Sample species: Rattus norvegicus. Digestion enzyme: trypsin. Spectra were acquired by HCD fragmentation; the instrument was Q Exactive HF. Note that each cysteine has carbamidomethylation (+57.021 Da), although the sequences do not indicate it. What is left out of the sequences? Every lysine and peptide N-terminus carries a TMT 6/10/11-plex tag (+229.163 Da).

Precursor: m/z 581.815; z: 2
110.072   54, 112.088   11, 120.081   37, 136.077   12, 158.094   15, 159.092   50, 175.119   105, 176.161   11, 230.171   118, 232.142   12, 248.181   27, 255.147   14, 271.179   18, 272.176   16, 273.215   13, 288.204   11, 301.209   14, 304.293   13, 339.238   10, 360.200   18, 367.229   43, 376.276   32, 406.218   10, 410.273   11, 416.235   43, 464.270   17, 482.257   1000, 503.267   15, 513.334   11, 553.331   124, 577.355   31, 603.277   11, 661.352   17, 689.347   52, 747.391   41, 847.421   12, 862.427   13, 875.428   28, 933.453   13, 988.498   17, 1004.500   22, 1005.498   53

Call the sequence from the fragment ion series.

A precursor at m/z 581.815 with charge 2+ means a neutral mass of 1161.615 Da.

y fragments, read from the C-terminus, starting with one water and one proton (19.018):
y1 175.119: +156.101 = R
y2 288.204: +113.085 = L/I
y? 747.391: +459.187 = residues not identified by this step
y? 862.427: +115.036 = tentatively D
Step from the last y ion to MH+: 300.20 = A with the terminal +229.16

b ions read from the N-terminal end; the starting point is a proton (1.007):
b1 301.209: +300.202 = A with the terminal +229.16
b2 416.235: +115.026 = tentatively D
b3 503.267: +87.032 = S
b4 689.347: +186.080 = W
b5 875.428: +186.081 = W
b6 988.498: +113.070 = L/I
From the final b ion to the full peptide (MH+, water subtracted): 156.11 = R

From these steps alone: A{115.026}SWWLR. Read L as L or I.

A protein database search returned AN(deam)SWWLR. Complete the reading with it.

115.026 = N(deam) (calculated 115.027)
Peptide mass: 1161.613 Da (calculated).

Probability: 99%
Annotated peaks:
- 112.088: immonium R-NH3
- 158.094: y1-NH3
- 159.092: immonium W
- 175.119: y1
- 230.171: whole tag
- 271.179: y2-NH3
- 273.215: a1
- 288.204: y2
- 301.209: b1
- 416.235: b2
- 503.267: b3
- 661.352: a4
- 689.347: b4
- 747.391: y5
- 862.427: y6
- 875.428: b5
- 988.498: b6